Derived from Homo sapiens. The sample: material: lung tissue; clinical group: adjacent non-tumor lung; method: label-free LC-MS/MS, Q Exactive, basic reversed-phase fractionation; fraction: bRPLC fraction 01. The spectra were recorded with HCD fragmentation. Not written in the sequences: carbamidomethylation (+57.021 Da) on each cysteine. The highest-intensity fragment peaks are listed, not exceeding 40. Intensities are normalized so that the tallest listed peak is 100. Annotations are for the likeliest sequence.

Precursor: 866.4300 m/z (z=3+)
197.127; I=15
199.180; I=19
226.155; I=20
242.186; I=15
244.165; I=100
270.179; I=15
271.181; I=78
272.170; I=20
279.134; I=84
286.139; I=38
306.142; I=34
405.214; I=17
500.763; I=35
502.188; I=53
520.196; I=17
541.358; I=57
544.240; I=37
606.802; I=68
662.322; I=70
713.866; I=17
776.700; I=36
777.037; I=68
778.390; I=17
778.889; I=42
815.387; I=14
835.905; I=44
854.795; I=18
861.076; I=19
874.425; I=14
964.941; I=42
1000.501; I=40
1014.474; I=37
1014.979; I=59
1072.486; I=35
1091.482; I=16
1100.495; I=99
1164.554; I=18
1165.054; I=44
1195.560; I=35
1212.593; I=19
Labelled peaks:
ion	m/z
a2+	242.19
b2+	270.18
y4++	271.18
y2+	272.17
y8++	500.76
y4+	541.36
y10++	606.80
y12++	713.87
y20+++	776.70
y20+++ M+1	777.04
y13++	778.39
y14++	835.91
y16++	964.94
y8+	1000.50
y17++	1014.47
y17++ M+1	1014.98
y19-H2O++	1091.48
y19++	1100.50
y20++	1164.55
y20++ M+1	1165.05
y10-NH3+	1195.56
y10+	1212.59
Best candidate: [+43.0058]-LLKGDVEEDETIPDSEQDIRPR, 99%
Modifications: carbamylation on the N-terminus
Elemental formula: C108H177N31O43
Monoisotopic mass: 2596.2617 Da
Mass error: +2.5 ppm
Explained intensity: 58%
Backbone bonds with an ion: 11 of 21
Protein match: Transportin-1 (TNPO1, Q92973)
Protein's organism: Homo sapiens